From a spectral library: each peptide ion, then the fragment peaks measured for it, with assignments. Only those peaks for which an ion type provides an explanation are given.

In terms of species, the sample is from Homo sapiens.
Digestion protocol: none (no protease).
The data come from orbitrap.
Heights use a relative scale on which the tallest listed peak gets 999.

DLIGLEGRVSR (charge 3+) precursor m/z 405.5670
84.04	18	imm E-H2O
86.10	406	imm L/I
88.04	24	a1
102.06	14	imm E
112.09	22	imm R-NH3
143.12	52	int. IG-CO
171.11	29	int. IG
175.12	66	y1
187.11	107	int. VS
201.12	380	a2
229.12	76	b2
262.15	10	y2
352.20	16	y6 2+
408.74	29	y7 2+
484.79	14	y9-H2O 2+
574.34	89	y5
686.35	44	y6-NH3
856.47	45	y8-NH3
873.49	859	y8
986.57	999	y9
Confidence in the match: secure, 99%

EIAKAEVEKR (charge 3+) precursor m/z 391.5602
84.04	188	imm E-H2O
84.08	306	imm K-NH3
86.10	312	imm L/I
102.06	292	a1
112.09	26	imm R-NH3
143.60	33	y2-NH3 2+
173.09	68	int. AE-CO
175.12	344	y1
200.14	209	int. AK
201.09	66	int. AE
201.12	81	int. EV-CO
207.63	26	y3-H2O 2+
215.14	356	a2
225.12	43	b2-H2O
229.12	30	int. EV
266.17	134	y4 2+
286.19	25	y2-NH3
303.21	461	y2
310.85	114	y8 3+
321.68	30	y5-H2O 2+
414.25	70	y3-H2O
421.25	34	y7-H2O 2+
424.26	32	b4-H2O
432.26	463	y3
495.30	113	b5-H2O
522.31	29	y9 2+
531.33	270	y4
624.34	251	b6-H2O
642.35	41	b6
660.37	164	y5
723.40	33	b7-H2O
731.41	999	y6
842.48	68	y7-NH3
859.50	468	y7
930.54	771	y8
Confidence in the match: secure, 99%